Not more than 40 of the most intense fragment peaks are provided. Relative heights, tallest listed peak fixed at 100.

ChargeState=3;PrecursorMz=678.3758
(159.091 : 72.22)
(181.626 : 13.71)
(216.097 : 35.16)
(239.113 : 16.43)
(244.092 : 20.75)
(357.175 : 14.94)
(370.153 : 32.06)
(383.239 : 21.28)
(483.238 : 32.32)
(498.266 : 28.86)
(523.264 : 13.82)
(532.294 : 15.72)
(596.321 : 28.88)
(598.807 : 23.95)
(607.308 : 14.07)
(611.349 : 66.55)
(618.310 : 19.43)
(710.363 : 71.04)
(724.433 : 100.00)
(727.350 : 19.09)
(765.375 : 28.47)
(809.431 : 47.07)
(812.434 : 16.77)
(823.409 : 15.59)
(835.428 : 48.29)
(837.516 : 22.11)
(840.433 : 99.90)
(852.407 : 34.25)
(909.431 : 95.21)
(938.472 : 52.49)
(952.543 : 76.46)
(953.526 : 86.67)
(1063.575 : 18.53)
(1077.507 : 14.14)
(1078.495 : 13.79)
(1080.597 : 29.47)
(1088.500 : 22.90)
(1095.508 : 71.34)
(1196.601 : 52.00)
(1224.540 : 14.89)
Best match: TNVAHFGLIQDIIIDHVK
ID confidence: 0.99
Modified residues: none; Molecular formula: C93H149N25O26; Matched intensity: 49%; Bond coverage: 11 of 17; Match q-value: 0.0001; From protein: E3 ubiquitin-protein ligase PEP5 (PEP5, P12868); Position in protein: 865-882; Observed mass: 2032.106 Da; Stretches of unproven order: T1-N2, V3-H5, F6-G7, H16-K18
Annotation: b2 = 216.097, internal-QD = 244.092, internal-IQD = 357.175, y3 = 383.239, y4 = 498.266, b5 = 523.264, b11++ = 598.807, y5 = 611.349, y6 = 724.433, b7 = 727.350, a8 = 812.434, b8-NH3 = 823.409, y7 = 837.516, b8 = 840.433, y8 = 952.543, b9 = 953.526, y9 = 1080.597, b11 = 1196.601
Probably co-isolated: THMIINVEWGSFDNELK, charge 3, m/z 678.33; its peaks: b2 = 239.113, b3 = 370.153, b4 = 483.238, b5 = 596.321, y5 = 618.310, b6 = 710.363, y6 = 765.375, b7 = 809.431, y7 = 852.407, y8 = 909.431, b8 = 938.472, y9 = 1095.508

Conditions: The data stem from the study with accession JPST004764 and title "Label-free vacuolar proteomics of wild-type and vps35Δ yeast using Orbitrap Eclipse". Taxon: Saccharomyces cerevisiae. Conditions of this sample: strain: BY4741; material: isolated vacuoles; genotype: vps35 deletion; time: stationary phase. The peptides result from digestion with trypsin. Data were collected with HCD fragmentation on Orbitrap Eclipse.